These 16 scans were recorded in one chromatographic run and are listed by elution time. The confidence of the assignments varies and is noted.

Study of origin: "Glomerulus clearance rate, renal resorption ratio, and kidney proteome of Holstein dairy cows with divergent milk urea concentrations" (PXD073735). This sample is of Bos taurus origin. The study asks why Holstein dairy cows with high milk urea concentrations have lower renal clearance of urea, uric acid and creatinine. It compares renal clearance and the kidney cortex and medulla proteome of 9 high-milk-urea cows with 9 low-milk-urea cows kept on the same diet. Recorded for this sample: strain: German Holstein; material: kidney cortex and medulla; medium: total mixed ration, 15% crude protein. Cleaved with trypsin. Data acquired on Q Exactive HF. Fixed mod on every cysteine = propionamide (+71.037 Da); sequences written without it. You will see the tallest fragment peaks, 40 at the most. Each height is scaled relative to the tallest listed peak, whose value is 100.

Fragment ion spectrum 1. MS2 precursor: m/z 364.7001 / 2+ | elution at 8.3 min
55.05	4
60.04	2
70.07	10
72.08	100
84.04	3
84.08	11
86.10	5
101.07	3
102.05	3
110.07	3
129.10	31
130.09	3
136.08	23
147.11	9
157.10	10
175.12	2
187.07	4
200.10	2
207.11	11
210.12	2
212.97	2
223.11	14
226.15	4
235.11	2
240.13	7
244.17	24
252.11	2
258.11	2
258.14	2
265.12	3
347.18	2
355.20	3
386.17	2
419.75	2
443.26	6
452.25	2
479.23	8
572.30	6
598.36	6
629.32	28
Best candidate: VGEAQPK
How sure: 99%
Cleavages seen: 5 of 6; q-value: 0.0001; Protein's organism: Bos taurus; Order not shown by the fragments: A4-Q5
Explained peaks: 72.08 [imm. V] | 129.10 [a2] | 629.32 [y6] | 244.17 [y2] | 84.08 [imm. K-NH3] | 157.10 [b2] | 70.07 [imm. P] | 147.11 [y1] | 443.26 [y4] | 572.30 [y5] | 226.15 [y2-H2O] | 187.07 [internal GE] | 130.09 [y1-NH3] | 102.05 [imm. E] | 101.07 [imm. Q] | 355.20 [y3-NH3] | 84.04 [imm. E-H2O] | 200.10 [internal AQ] | 386.17 [internal GEAQ] | 258.11 [internal GEA] | 258.14 [a3]

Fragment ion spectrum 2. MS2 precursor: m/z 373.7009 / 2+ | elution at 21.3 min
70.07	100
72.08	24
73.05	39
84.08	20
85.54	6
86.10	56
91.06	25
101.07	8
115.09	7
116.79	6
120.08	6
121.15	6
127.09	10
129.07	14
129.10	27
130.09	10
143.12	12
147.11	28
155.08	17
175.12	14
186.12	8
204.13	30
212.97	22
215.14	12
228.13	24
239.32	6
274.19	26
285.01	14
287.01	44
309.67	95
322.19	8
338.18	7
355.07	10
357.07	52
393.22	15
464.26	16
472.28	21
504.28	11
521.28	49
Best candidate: AGPGAAFR
How sure: 99%
Cleavages seen: 7 of 7; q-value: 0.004; Protein's organism: Bos taurus; Order not shown by the fragments: none
Explained peaks: 70.07 [imm. P] | 309.67 [y6++] | 521.28 [y5] | 464.26 [y4] | 393.22 [y3] | 129.07 [b2] | 175.12 [y1] | 101.07 [a2] | 322.19 [y2] | 338.18 [y7++] | 120.08 [imm. F]

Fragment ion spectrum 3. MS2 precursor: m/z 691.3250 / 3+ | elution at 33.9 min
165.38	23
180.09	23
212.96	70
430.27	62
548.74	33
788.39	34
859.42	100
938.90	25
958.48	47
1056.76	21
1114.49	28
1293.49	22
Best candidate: AVSM[+15.9949]HEVNTEVAENDPVSK
How sure: 60%
Explained peaks: 859.42 [y8] | 430.27 [y4] | 958.48 [y9] | 788.39 [y7] | 548.74 [b10-H2O++] | 1114.49 [b10]

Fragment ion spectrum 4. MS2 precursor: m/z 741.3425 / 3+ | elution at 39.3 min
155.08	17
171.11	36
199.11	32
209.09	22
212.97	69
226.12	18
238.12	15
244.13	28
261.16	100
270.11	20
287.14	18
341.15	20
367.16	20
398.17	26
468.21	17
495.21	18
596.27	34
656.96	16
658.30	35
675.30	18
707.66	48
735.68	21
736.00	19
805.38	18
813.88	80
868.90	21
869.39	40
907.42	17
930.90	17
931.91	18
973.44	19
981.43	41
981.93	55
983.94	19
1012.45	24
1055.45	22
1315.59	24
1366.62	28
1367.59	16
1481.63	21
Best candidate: TPGPDQPVDGGGEERPAWDNK
How sure: 90%
Cleavages seen: 7 of 20; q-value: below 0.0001; Order not shown by the fragments: P4-D5, P7-D9, G10-D19, N20-K21
Explained peaks: 261.16 [y2] | 813.88 [y15++] | 981.93 [b19++ isotope] | 707.66 [y20+++] | 981.43 [b19++] | 869.39 [y16-NH3++] | 171.11 [a2] | 658.30 [y12++] | 596.27 [b6] | 199.11 [b2] | 244.13 [y2-NH3] | 398.17 [internal GPDQ] | 1315.59 [y12] | 1012.45 [y19++] | 868.90 [y16-H2O++] | 735.68 [parent-NH3+++] | 270.11 [internal GPD] | 367.16 [internal PGPD] | 341.15 [internal PDQ] | 983.94 [y18++] | 805.38 [y15-NH3++] | 675.30 [b7-H2O] | 226.12 [internal QP] | 155.08 [internal PG] | 907.42 [b9] | 468.21 [b5] | 238.12 [b3-H2O]

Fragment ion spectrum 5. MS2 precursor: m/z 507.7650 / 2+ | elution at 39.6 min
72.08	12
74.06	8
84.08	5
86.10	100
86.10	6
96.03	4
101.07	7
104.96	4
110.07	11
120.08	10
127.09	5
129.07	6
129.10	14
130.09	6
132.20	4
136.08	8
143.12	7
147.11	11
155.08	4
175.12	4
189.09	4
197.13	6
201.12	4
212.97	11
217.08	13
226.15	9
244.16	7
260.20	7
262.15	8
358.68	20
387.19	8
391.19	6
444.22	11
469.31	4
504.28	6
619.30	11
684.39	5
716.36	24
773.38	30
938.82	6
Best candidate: AGLGPDLESR
How sure: 99%
Cleavages seen: 8 of 9; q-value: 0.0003; Protein's organism: Bos taurus; Order not shown by the fragments: A1-G2
Explained peaks: 86.10 [imm. L/I] | 773.38 [y7] | 716.36 [y6] | 358.68 [y6++] | 217.08 [internal ES] | 619.30 [y5] | 262.15 [y2] | 387.19 [y7++] | 101.07 [a2] | 129.07 [b2] | 391.19 [y3] | 504.28 [y4] | 127.09 [internal GP-CO] | 189.09 [internal ES-CO] | 155.08 [internal GP] | 175.12 [y1]

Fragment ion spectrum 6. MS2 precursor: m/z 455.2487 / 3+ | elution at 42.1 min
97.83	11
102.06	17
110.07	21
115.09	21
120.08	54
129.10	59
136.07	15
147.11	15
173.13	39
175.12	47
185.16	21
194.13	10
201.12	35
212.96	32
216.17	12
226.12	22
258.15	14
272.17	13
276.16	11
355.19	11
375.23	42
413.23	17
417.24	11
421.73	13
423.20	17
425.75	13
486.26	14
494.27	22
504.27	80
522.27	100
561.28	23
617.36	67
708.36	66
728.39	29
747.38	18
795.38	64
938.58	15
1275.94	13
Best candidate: LHGDVPQIEVTR
How sure: 99%
Cleavages seen: 7 of 11; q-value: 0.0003; Protein's organism: Bos taurus; Order not shown by the fragments: L1-D4, P6-Q7
Explained peaks: 522.27 [b5] | 504.27 [y4] | 617.36 [y5] | 175.12 [y1] | 375.23 [y3] | 173.13 [internal VT-CO] | 201.12 [internal VT] | 728.39 [y6-NH3] | 494.27 [a5] | 226.12 [internal PQ] | 110.07 [imm. H] | 747.38 [b7] | 413.23 [y7-NH3++] | 102.06 [imm. E] | 423.20 [b4] | 486.26 [y4-H2O] | 421.73 [y7++] | 276.16 [y2]

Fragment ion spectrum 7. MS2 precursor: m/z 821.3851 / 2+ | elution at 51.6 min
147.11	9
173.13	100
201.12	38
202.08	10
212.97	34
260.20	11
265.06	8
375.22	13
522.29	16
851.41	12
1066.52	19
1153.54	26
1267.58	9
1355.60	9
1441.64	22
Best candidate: TVSSNSSQDDVFDLK
How sure: 99%
Cleavages seen: 9 of 14; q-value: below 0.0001; Protein's organism: Bos taurus; Order not shown by the fragments: T1-V2, S7-Q8, D9-V11
Explained peaks: 173.13 [a2] | 201.12 [b2] | 1153.54 [y10] | 1441.64 [y13] | 1066.52 [y9] | 522.29 [y4] | 375.22 [y3] | 851.41 [y7] | 260.20 [y2] | 202.08 [internal SN] | 147.11 [y1] | 1267.58 [y11]

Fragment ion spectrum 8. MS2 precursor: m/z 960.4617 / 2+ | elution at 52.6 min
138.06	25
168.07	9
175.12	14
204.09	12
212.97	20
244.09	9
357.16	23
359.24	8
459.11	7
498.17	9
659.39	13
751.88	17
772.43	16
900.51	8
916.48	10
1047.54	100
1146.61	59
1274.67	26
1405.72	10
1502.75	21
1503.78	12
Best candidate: SSENPMQVSSTGNELAIR
How sure: 90%
Cleavages seen: 8 of 17; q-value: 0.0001; Protein's organism: Bos taurus; Order not shown by the fragments: S1-N4, S9-T11, G12-L15, A16-I17
Explained peaks: 1047.54 [y10] | 1146.61 [y11] | 1274.67 [y12] | 357.16 [internal PMQ] | 1502.75 [y14] | 751.88 [y14++] | 772.43 [y7] | 175.12 [y1] | 1405.72 [y13] | 244.09 [internal EN] | 359.24 [y3]

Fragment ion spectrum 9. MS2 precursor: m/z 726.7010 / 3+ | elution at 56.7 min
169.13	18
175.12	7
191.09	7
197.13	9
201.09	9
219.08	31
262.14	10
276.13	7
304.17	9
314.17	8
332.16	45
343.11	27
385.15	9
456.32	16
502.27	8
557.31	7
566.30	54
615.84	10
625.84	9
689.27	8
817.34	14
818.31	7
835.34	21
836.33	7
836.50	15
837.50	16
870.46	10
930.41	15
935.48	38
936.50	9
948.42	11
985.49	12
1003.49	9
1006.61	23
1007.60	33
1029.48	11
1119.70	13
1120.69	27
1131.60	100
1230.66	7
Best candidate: QGCFQAEIVPVTTTVRDDK
How sure: 90%
Cleavages seen: 5 of 18; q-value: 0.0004; Protein's organism: Bos taurus; Order not shown by the fragments: Q1-E7, P10-V11, T12-D17, D18-K19
Explained peaks: 1131.60 [y10] | 566.30 [y10++] | 935.48 [y8] | 343.11 [b3-NH3] | 835.34 [b7] | 169.13 [internal VP-CO] | 930.41 [b8-H2O] | 817.34 [b7-H2O] | 1029.48 [b9-H2O] | 948.42 [b8] | 262.14 [y2] | 615.84 [y11++] | 197.13 [internal VP] | 201.09 [internal AE] | 314.17 [internal AEI] | 689.27 [b6-NH3] | 818.31 [b7-NH3] | 276.13 [internal FQ] | 1230.66 [y11]

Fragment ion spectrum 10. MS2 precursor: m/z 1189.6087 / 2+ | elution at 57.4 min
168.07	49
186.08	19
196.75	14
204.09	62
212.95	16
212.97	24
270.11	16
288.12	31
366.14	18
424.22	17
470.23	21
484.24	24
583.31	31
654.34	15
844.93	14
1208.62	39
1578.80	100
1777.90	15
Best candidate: DTAITVAQPTTAPVTESATVYNK
How sure: 60%
Explained peaks: 1578.80 [y15] | 1208.62 [y11] | 288.12 [b3] | 583.31 [b6-H2O] | 484.24 [b5-H2O] | 424.22 [y3] | 270.11 [b3-H2O] | 1777.90 [y17] | 654.34 [b7-H2O] | 844.93 [y16-H2O++]

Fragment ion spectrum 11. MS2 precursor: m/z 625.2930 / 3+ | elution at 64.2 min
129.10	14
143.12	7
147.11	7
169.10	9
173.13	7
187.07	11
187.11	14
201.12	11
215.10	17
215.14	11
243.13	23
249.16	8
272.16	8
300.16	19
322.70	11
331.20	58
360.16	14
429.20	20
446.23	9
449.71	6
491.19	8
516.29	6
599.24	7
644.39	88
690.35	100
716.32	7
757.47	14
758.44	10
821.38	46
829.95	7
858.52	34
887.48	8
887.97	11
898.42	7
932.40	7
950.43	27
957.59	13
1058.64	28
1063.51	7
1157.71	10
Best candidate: VPGFGDTFSMEFLDPSK
How sure: 90%
Cleavages seen: 4 of 16; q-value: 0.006; Protein's organism: Bos taurus; Order not shown by the fragments: V1-F8, S9-L13, P15-S16
Explained peaks: 331.20 [y3] | 821.38 [b8] | 429.20 [y4-NH3] | 215.10 [y4-NH3++] | 129.10 [y1-H2O] | 446.23 [y4] | 147.11 [y1]
Looks chimeric with: VDGSGQTAVTVTLPFRPK (3+, m/z 625.01): 644.39 [y5] | 716.32 [b8] | 757.47 [y6] | 858.52 [y7] | 957.59 [y8] | 1058.64 [y9] | 1157.71 [y10]

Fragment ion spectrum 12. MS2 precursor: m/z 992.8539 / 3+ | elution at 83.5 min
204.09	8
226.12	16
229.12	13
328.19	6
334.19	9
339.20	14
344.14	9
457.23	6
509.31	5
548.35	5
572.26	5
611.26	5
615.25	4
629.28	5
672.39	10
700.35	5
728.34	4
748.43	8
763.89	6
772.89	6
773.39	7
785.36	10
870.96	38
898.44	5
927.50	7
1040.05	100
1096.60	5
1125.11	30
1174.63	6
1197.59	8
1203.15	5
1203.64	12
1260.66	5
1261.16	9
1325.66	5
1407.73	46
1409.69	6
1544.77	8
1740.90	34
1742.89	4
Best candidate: LDVEDGVGIPQIPVHPIGYNDAEIFLR
How sure: 99%
Cleavages seen: 16 of 26; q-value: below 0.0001; Protein's organism: Bos taurus; Order not shown by the fragments: L1-D2, P10-Q11, P13-V14, P16-I17, G18-D21, I24-R27
Explained peaks: 1040.05 [y18++] | 1407.73 [y12] | 870.96 [y15++] | 1740.90 [y15] | 1125.11 [y20++] | 226.12 [internal PQ] | 339.20 [y5++] | 229.12 [b2] | 785.36 [b8] | 344.14 [internal DVE] | 1261.16 [y23++ isotope] | 334.19 [internal PVH] | 1197.59 [y10] | 1544.77 [y13] | 748.43 [y6] | 773.39 [y13++ isotope] | 927.50 [y16++] | 763.89 [y13-H2O++] | 1174.63 [y21++] | 328.19 [b3] | 772.89 [y13++] | 457.23 [b4] | 898.44 [b9] | 572.26 [b5] | 611.26 [b6-H2O] | 1203.15 [y22++] | 1096.60 [y19++] | 629.28 [b6] | 548.35 [y4] | 700.35 [a7] | 1260.66 [y23++] | 728.34 [b7]

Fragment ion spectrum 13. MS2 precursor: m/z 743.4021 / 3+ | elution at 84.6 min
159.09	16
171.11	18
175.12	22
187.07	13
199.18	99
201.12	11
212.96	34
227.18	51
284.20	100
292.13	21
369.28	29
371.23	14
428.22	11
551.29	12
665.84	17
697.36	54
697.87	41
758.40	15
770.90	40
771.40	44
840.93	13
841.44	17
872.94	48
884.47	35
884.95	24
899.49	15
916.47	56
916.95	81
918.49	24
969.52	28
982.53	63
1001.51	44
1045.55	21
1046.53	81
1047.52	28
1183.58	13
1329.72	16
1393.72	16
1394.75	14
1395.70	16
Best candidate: LLGLSGFFPLHPM[+15.9949]VITNAER
How sure: 90%
Cleavages seen: 9 of 19; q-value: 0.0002; Protein's organism: Bos taurus; Order not shown by the fragments: G6-F7, P9-L10, P12-E19
Explained peaks: 284.20 [b3] | 199.18 [a2] | 1046.53 [y9] | 982.53 [y9-CH4SO] | 916.47 [y16++] | 697.36 [y12++] | 227.18 [b2] | 872.94 [y15++] | 1001.51 [y18++] | 771.40 [y13++ isotope] | 770.90 [y13++] | 969.52 [y18-CH4SO++] | 918.49 [b17-H2O++] | 175.12 [y1] | 292.13 [internal SGF] | 171.11 [internal LG] | 1329.72 [y12-CH4SO] | 1393.72 [y12] | 371.23 [internal LGLS] | 1183.58 [y10] | 201.12 [internal LS]

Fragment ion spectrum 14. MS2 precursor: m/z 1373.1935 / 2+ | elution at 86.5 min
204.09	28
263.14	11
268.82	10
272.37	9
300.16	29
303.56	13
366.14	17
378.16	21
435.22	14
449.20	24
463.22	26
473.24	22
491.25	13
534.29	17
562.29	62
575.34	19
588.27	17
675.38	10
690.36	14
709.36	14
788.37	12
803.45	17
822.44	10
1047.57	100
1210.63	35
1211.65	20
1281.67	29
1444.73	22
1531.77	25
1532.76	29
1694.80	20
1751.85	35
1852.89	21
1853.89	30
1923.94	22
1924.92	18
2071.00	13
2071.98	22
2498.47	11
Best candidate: AIDYVIFATGYSYAYPFLDDSIIK
How sure: 99%
Cleavages seen: 15 of 23; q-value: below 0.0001; Protein's organism: Bos taurus; Order not shown by the fragments: A1-D3, G10-Y11, P16-F17, D20-K24
Explained peaks: 1047.57 [y9] | 562.29 [b5] | 1210.63 [y10] | 1751.85 [y15] | 1853.89 [y16 isotope] | 1281.67 [y11] | 1532.76 [y13 isotope] | 300.16 [b3] | 463.22 [b4] | 1531.77 [y13] | 473.24 [internal PFLD] | 1444.73 [y12] | 1923.94 [y17] | 378.16 [internal DYV] | 1852.89 [y16] | 575.34 [y5] | 1924.92 [b17-H2O] | 588.27 [internal PFLDD] | 803.45 [y7] | 534.29 [a5] | 690.36 [y6] | 2071.00 [y18] | 491.25 [internal IDYV] | 263.14 [internal YV] | 675.38 [b6] | 822.44 [b7]

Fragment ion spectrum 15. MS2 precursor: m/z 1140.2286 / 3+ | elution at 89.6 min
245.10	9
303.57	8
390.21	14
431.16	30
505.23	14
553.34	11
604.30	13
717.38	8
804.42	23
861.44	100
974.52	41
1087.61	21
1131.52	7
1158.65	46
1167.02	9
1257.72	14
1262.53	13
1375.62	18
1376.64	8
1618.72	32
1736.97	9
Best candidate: DQDFHSGTFGGILNEPM[+15.9949]ADLVALLGSLVDASGR
How sure: 90%
Cleavages seen: 13 of 32; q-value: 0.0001; Protein's organism: Bos taurus; Order not shown by the fragments: D1-I12, N14-E15, P16-L20, A30-R33
Explained peaks: 861.44 [y9] | 1158.65 [y12] | 974.52 [y10] | 1618.72 [b15] | 431.16 [internal PM[+15.9949]AD] | 804.42 [y8] | 1087.61 [y11] | 1375.62 [b13] | 505.23 [y5] | 390.21 [y4] | 1257.72 [y13] | 1262.53 [b12] | 604.30 [y6] | 245.10 [internal PM[+15.9949]] | 717.38 [y7]

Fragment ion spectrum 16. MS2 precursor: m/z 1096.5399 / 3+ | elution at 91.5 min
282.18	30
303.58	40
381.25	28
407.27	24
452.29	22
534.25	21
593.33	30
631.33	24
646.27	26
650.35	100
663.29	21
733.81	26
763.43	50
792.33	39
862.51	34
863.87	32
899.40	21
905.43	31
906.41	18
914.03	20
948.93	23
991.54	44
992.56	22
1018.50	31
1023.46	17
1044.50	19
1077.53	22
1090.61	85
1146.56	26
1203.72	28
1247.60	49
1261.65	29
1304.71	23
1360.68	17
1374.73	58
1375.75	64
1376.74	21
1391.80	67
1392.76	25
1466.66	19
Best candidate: MFQSTAGSGGVQEDALM[+15.9949]AVSTLVEVLGGEFLK
How sure: 90%
Cleavages seen: 9 of 31; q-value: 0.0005; Protein's organism: Bos taurus; Order not shown by the fragments: M1-V11, Q12-V19, S20-L22, G28-E29, F30-K32
Explained peaks: 650.35 [y6] | 1090.61 [y10] | 1391.80 [y13] | 763.43 [y7] | 991.54 [y9] | 792.33 [b8-H2O] | 862.51 [y8] | 593.33 [y5] | 407.27 [y3] | 1023.46 [b11]